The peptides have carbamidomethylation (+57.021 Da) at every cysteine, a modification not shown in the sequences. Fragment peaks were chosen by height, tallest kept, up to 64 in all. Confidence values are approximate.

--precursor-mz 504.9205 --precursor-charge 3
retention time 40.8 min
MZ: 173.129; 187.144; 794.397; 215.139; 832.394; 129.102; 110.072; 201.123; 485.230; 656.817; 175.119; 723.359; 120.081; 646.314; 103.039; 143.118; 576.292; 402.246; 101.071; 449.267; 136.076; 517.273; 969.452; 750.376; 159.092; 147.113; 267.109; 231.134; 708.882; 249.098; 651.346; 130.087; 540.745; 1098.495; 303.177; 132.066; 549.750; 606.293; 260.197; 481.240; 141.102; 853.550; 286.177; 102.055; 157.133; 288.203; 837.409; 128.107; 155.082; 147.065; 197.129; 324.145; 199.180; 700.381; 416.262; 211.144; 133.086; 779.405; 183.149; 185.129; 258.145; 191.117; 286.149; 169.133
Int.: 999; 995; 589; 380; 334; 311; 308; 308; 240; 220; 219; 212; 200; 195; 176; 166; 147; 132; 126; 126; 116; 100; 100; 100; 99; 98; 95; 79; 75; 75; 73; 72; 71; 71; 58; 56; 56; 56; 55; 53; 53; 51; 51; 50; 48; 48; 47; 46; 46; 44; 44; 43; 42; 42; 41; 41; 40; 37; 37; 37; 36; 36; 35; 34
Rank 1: SLTLEHWEDVQR 0.99
Modifications: none | Chemical formula: C66H101N19O22 | Calculated mass: 1511.7369 Da | Mass error: +1.9 ppm | Bonds covered: 10 of 11
Peak annotations:
a2	173.129
int(LT-CO)	187.144
int(LT)	215.139
y6	832.394
imm(H)	110.072
b2	201.123
y7++	485.230
y10++	656.817
y1	175.119
y5	646.314
y3	402.246
imm(Q)	101.071
y4	517.273
y7	969.452
imm(W)	159.092
int(EH)	267.109
int(EH-H2O)	249.098
y8-H2O++	540.745
y8	1098.495
y2	303.177
y8++	549.750
y9++	606.293
int(TLEH)	481.240
imm(E)	102.055
int(LT-H2O)	197.129
int(HW)	324.145
y2-NH3	286.149

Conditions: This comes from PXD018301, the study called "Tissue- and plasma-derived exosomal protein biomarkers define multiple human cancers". Species listed for the study: Homo sapiens and Mus musculus. The study profiles the proteome of exosomes and exomeres from cancer cell lines, tissue explants, plasma and other bodily fluids to find pan-exosome markers and cancer-specific exosomal protein biomarkers. The sample: strain: 4T1 (breast cancer cell line); material: exosomes from cell culture supernatant; extract: sequential ultracentrifugation, tryptic digest. enzyme=trypsin. Fragmentation used: HCD.